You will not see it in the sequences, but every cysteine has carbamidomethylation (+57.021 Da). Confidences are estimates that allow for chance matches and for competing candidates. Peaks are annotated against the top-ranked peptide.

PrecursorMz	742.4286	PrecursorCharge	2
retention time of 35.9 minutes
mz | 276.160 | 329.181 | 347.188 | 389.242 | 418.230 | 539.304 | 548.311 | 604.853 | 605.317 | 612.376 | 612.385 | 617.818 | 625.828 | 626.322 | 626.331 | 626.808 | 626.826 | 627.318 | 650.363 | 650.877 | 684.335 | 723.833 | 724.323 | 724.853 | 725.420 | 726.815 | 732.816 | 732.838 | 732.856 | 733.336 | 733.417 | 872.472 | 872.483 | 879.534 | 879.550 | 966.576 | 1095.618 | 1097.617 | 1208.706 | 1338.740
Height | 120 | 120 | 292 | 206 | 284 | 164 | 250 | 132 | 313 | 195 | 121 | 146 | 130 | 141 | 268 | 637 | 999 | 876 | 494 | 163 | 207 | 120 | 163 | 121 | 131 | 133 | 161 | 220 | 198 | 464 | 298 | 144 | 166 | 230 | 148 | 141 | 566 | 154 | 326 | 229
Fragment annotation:
m/z 276.160: y2 +EK
m/z 389.242: y3 +I
m/z 605.317: y5 +SE
m/z 872.472: y8 +PAV
m/z 650.363: y12^2
m/z 612.385: b6
m/z 879.534: b9 +PAV
m/z 966.576: b10 +S
m/z 1095.618: b11 +E
m/z 548.311: b11^2
m/z 1208.706: b12 +I
m/z 604.853: b12^2
m/z 539.304: b11-18^2
m/z 733.417: p-18^2
Candidates:
  ALLSARPAVSEIEK	high, 90%
Mods: none | Molecular formula: C65H114N18O21 | Calculated mass: 1482.8406 Da | Precursor mass error: +1.4 ppm | Share of listed intensity explained: 34% | Bonds covered: 6 of 13 | Residues the ladder does not order: A1-L2, L3-R6, P7-V9, E13-K14

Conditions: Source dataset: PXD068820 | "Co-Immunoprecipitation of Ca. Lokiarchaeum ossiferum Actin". Source organism: Candidatus Lokiarchaeum ossiferum. Recorded for this sample: material: formaldehyde-crosslinked cell lysate; treatment: IgG beads (control); extract: immunoprecipitation, on-bead digest. The sample was digested using trypsin. The instrument used was timsTOF HT.